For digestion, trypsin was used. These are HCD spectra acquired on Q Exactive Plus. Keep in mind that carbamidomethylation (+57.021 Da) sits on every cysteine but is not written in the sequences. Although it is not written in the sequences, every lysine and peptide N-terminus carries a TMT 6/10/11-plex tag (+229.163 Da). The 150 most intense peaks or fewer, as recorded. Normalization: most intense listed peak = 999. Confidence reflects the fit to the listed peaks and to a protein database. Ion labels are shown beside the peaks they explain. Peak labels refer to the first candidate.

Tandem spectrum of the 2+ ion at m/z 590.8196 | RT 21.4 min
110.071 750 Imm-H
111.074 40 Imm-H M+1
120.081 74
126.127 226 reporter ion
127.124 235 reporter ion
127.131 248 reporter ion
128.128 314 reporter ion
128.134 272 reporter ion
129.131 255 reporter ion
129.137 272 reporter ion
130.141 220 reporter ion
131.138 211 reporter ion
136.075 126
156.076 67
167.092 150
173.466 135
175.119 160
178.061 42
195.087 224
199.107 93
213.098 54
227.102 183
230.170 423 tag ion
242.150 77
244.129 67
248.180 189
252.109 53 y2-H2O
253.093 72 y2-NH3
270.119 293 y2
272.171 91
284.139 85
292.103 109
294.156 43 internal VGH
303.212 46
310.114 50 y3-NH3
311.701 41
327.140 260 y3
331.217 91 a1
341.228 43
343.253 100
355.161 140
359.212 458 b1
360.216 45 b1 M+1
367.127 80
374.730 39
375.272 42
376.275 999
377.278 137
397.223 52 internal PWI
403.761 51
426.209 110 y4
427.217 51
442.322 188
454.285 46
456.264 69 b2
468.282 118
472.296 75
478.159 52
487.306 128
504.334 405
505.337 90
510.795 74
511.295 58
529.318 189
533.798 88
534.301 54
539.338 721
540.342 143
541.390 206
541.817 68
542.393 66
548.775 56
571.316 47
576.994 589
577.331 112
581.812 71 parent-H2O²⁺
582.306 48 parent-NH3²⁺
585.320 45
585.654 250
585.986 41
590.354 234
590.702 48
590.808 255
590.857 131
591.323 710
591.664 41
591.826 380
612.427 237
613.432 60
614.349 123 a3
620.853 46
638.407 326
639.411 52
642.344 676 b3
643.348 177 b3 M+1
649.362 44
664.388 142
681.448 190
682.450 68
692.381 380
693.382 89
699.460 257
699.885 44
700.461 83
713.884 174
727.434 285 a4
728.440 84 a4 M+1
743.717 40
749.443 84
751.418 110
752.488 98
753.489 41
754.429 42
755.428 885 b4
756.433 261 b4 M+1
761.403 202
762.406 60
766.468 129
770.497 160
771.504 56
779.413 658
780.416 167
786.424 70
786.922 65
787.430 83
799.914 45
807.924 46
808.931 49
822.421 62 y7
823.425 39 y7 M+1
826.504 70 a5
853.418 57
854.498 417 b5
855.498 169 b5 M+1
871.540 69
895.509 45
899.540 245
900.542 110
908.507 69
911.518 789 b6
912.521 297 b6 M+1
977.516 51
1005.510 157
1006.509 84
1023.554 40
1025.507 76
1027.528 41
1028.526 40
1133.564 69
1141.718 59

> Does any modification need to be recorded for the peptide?
No, nothing to report.

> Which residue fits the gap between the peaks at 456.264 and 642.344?
The separation is 186.080, consistent with tryptophan (W) at residue mass 186.079.

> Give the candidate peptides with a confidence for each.
EPWIVGHN
Conf.: 0.98

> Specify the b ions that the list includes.
b1, b2, b3, b4, b5 and b6.

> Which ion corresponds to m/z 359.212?
What appears at m/z 359.212 is b1, namely the first residue (E), charge 1+.